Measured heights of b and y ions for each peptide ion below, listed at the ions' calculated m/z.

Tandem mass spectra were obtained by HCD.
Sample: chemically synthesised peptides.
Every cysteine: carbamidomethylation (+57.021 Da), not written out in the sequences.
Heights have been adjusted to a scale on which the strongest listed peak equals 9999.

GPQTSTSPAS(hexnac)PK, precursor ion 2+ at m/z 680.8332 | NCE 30
- 147.113,500 y1
- 155.081,7402 b2
- 244.166,9999 y2
- 283.140,7499 b3
- 384.188,7299 b4
- 471.220,2800 b5
- 572.267,600 b6
- 652.322,500 y11++
- 659.299,1600 b7
- 702.367,3899 y5
- 789.399,3798 y6
- 827.389,1400 b9
- 890.447,6098 y7
- 977.479,6498 y8
- 1078.526,7699 y9
- 1206.585,1600 y10

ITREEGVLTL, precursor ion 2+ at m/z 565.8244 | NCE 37
- 132.102,2199 y1
- 215.139,2400 b2
- 233.150,6000 y2
- 371.240,500 b3
- 500.283,500 b4
- 629.325,1100 b5
- 686.347,3200 b6
- 785.415,9999 b7
- 898.499,4899 b8
- 999.547,700 b9
- 1017.557,300 y9

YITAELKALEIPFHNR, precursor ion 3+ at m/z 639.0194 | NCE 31
- 175.119,900 y1
- 213.614,100 y3++
- 277.155,2099 b2
- 287.148,200 y4++
- 289.162,600 y2
- 335.675,4099 y5++
- 378.202,400 b3
- 392.217,600 y6++
- 426.221,1200 y3
- 449.239,100 b4
- 548.799,100 y9++
- 566.816,100 b10++
- 573.289,1300 y4
- 578.282,400 b5
- 612.846,1200 y10++
- 669.388,900 y11++
- 670.342,9999 y5
- 691.366,400 b6
- 733.909,400 y12++
- 769.428,900 y13++
- 783.426,1400 y6
- 819.461,200 b7
- 819.952,5800 y14++
- 876.494,600 y15++
- 890.498,600 b8
- 912.469,1600 y7
- 1003.582,300 b9
- 1025.553,1500 y8
- 1096.590,2600 y9
- 1132.625,1000 b10
- 1224.685,600 y10
- 1245.709,100 b11
- 1337.769,100 y11

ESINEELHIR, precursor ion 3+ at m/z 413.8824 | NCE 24
- 175.119,700 y1
- 213.135,500 y3++
- 217.082,200 b2
- 269.677,700 y4++
- 288.203,1000 y2
- 334.198,700 y5++
- 398.719,1999 y6++
- 425.262,1999 y3
- 455.741,9999 y7++
- 512.283,1400 y8++
- 538.346,1400 y4
- 555.799,400 y9++
- 667.389,1500 y5
- 796.431,500 y6
- 910.474,400 y7